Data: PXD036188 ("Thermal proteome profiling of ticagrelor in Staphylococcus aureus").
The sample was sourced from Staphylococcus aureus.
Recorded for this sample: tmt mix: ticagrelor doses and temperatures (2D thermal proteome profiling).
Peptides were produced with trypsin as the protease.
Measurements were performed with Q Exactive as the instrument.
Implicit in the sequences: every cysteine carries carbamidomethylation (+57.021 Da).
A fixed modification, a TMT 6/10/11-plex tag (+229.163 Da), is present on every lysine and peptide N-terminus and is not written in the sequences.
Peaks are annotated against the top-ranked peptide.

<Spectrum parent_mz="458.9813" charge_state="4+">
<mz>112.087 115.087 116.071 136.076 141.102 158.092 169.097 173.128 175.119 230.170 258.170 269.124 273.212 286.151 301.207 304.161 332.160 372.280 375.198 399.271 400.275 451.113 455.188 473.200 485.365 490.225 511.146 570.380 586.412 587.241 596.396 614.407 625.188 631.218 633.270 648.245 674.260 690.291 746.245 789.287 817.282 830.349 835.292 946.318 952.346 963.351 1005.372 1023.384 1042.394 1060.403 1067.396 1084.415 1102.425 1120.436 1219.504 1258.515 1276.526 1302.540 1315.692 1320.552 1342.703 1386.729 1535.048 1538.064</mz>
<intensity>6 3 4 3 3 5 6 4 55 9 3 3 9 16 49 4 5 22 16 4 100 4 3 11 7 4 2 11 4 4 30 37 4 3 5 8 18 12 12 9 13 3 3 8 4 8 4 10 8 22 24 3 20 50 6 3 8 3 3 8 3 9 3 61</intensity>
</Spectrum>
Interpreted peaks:
ion	m/z
imm. R-NH3	112.087
imm. Y	136.076
PA-CO internal	141.102
y1-NH3	158.092
PA internal	169.097
y1	175.119
tag ion	230.170
a1	273.212
y2-H2O	286.151
b1	301.207
y2	304.161
PAY internal	332.160
a2	372.280
y3	375.198
b2	400.275
a3	485.365
y4-NH3	511.146
a4	586.412
b4-H2O	596.396
b4	614.407
y5-NH3	625.188
PAYFND[Cation:Ca] internal	746.245
y6	789.287
y7	952.346
y8-H2O	1005.372
y8	1023.384
y9-H2O	1102.425
y9	1120.436
y10	1219.504
y11-H2O	1302.540
y11	1320.552
Suggested sequence: AVITVPAYFNDAER plus a calcium ion in place of two protons (+37.947 Da), site not determined
Probability correct: 90%
From protein: Chaperone protein DnaK (dnaK, P45554); Location: 112-125; Neutral mass: 1831.896 Da